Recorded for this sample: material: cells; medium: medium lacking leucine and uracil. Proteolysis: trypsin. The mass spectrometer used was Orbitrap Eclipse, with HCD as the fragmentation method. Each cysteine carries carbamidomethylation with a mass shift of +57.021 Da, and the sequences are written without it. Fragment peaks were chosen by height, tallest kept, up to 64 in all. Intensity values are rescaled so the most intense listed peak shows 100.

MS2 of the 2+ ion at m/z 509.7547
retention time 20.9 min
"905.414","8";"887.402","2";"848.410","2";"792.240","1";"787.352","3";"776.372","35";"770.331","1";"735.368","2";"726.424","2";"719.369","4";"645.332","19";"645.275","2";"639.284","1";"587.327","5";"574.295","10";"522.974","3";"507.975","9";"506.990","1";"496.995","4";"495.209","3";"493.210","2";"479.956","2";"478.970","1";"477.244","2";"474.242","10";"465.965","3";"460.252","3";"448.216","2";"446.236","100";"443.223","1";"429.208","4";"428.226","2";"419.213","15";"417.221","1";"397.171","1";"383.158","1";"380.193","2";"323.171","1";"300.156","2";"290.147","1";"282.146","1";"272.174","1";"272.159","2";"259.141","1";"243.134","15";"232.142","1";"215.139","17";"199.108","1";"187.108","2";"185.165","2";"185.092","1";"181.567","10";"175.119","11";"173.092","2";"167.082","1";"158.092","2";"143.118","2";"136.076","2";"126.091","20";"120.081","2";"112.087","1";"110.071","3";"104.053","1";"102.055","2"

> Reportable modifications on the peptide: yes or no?
Yes, the peptide bears acetylation on K6.

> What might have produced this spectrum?
LEMANK[Acetyl]DR, very high

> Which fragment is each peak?
102.055	imm(E)
104.053	imm(M)
112.087	imm(R-NH3)
126.091	imm(K(ac)-NH3)
143.118	imm(K(ac))
158.092	y1-NH3
175.119	y1
215.139	a2
243.134	b2
290.147	y2
323.171	y5^2+
443.223	y3-NH3
460.252	y3
574.295	y4
645.332	y5
776.372	y6
887.402	y7-H2O
905.414	y7